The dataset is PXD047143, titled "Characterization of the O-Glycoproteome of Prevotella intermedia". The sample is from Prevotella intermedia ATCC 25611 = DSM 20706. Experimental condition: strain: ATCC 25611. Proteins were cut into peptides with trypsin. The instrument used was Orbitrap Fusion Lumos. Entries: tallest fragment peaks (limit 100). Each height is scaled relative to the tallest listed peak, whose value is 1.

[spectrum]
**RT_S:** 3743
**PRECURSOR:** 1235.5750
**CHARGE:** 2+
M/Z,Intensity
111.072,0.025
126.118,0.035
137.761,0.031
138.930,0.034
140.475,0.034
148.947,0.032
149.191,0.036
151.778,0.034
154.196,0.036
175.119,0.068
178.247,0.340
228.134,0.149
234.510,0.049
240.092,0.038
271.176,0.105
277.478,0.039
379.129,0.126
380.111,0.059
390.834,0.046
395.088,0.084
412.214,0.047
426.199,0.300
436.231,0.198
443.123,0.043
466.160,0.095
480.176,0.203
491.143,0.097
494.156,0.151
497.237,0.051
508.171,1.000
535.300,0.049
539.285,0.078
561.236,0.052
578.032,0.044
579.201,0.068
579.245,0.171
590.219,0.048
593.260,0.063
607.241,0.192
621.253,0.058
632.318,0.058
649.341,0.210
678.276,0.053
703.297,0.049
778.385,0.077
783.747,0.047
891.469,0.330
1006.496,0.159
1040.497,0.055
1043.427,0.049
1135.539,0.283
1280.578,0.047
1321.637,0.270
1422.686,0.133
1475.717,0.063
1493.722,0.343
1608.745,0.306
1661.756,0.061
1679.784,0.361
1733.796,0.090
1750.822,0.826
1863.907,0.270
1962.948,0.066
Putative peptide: LNC(triox)EVIAADATSVEDLENVFNR (0.90)
Modified residues: trioxidation on C3
Monoisotopic mass: 2469.1329 Da
Error: +1.0 ppm
Intensity explained: 74%
Bonds covered: 18 of 21
Neutral mass: 2469.135 Da
Assignments:
y_1 175.119
y_3 436.231
y_4 535.300
y_5 649.341
y_6 778.385
y_7 891.469
y_8 1006.496
y_9 1135.539
y_11 1321.637
y_12 1422.686
y_13 1493.722
y_14 1608.745
y_15 1679.784
y_16 1750.822
y_17 1863.907
b_2 228.134
b_3 379.129
b_4 508.171
b_5 607.241
y_5-NH3 632.318
y_13-H2O 1475.717
y_16-NH3 1733.796
b_4-NH3 491.143
b_6-NH3 703.297
a_4 480.176
a_5 579.245
int C(triox)EV 380.111
int NC(triox)E 395.088
int NC(triox)EV 494.156